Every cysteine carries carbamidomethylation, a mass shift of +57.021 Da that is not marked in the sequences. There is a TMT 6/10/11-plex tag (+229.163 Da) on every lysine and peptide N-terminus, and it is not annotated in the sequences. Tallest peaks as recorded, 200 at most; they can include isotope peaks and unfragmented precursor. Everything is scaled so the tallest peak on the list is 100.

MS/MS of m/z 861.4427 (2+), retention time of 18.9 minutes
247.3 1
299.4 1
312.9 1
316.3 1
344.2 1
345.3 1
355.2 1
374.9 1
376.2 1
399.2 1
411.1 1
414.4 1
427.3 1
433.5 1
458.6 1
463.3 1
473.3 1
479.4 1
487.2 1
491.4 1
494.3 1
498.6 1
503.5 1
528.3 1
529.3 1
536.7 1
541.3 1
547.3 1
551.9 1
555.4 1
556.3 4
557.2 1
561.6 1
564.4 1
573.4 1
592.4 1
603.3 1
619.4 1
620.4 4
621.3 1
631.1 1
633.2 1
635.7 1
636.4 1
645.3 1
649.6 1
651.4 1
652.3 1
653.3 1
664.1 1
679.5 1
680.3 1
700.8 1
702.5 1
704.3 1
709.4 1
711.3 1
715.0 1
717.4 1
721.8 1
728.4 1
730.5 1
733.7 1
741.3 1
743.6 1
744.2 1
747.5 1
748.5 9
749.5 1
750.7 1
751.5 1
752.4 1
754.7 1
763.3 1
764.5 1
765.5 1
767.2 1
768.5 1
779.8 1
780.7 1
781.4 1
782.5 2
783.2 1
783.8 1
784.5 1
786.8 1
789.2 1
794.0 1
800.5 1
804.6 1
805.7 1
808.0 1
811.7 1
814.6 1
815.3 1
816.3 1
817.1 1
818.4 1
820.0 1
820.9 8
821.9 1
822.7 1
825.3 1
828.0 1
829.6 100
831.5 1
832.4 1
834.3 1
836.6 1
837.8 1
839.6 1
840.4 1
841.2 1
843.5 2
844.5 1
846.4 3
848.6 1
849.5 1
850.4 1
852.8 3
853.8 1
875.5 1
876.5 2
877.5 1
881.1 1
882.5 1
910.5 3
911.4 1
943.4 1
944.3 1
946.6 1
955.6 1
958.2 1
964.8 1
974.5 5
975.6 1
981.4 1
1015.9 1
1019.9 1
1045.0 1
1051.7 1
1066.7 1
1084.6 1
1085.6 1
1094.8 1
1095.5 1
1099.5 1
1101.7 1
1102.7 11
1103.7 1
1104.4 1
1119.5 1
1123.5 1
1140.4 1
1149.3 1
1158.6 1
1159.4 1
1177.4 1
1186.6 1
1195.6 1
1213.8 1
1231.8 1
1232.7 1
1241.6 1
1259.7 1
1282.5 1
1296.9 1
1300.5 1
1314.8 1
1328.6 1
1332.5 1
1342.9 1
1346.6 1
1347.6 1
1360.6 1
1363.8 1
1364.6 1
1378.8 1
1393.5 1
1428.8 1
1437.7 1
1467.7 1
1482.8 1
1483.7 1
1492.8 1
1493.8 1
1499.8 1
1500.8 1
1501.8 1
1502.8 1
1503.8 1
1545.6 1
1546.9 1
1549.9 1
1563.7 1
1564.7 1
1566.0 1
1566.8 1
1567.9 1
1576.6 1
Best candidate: NM[Oxidation]EPEQPSTSK 99%
Mods: oxidation on M2
Intensity explained: 16%
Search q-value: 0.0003
Protein match: Cell death regulator Aven (AVEN, Q9NQS1)
Species: Homo sapiens
Observed mass: 1720.871 Da
Annotated peaks: b3 = 620.4; b3 13C = 621.3; y5 = 748.5; y5 13C = 749.5; b5 = 846.4; b6 = 974.5; b6 13C = 975.6; y8 = 1102.7; y8 13C = 1103.7

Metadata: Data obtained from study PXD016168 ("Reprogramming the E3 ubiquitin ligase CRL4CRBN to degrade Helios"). Species of origin: Homo sapiens. Sample details: run type: fraction series; strain: Jurkat; material: cells; health: T-cell acute lymphoblastic leukemia cell line; time: 4 hours; tmt channels: vehicle (DMSO) x3, ALV1 1 µM, ALV2 1 µM; fraction: 22. Digestion enzyme: trypsin. Peptides were fragmented with CID and the spectra were recorded on Orbitrap Fusion Lumos. Fragments were measured at unit resolution, so match them within 0.5 m/z.